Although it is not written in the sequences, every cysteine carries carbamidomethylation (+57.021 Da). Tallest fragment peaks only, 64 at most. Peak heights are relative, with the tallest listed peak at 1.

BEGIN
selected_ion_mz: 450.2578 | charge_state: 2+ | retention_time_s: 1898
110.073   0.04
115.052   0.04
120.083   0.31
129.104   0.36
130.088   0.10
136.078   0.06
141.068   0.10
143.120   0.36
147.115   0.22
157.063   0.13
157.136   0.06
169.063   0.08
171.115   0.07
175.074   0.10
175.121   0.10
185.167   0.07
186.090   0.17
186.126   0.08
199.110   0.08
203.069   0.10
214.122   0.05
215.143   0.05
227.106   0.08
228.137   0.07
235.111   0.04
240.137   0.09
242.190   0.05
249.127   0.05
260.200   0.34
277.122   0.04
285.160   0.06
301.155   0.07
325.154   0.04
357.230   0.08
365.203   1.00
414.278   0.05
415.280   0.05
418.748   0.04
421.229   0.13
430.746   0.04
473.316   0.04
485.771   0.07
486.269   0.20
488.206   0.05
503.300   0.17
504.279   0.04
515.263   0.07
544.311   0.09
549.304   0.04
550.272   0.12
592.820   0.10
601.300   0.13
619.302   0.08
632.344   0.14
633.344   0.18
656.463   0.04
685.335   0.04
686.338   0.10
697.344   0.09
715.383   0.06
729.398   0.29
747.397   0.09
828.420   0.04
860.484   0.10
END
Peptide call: GIPEAERK, probability 95%
Modified residues: none; Intensity explained: 39%; Bond coverage: 4 of 7; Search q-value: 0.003; Peptide ends: one end was not made by the enzyme
Fragment ions: 129.104 -> y1-H2O | 130.088 -> y1-NH3 | 143.120 -> a2 | 147.115 -> y1 | 171.115 -> b2 | 365.203 -> y6++ | 486.269 -> y4-NH3 | 503.300 -> y4 | 632.344 -> y5 | 729.398 -> y6

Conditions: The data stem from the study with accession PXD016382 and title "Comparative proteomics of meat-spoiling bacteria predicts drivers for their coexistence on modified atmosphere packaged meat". Proteins were proteolysed with trypsin. Fragmentation: HCD; instrument: Q Exactive HF-X.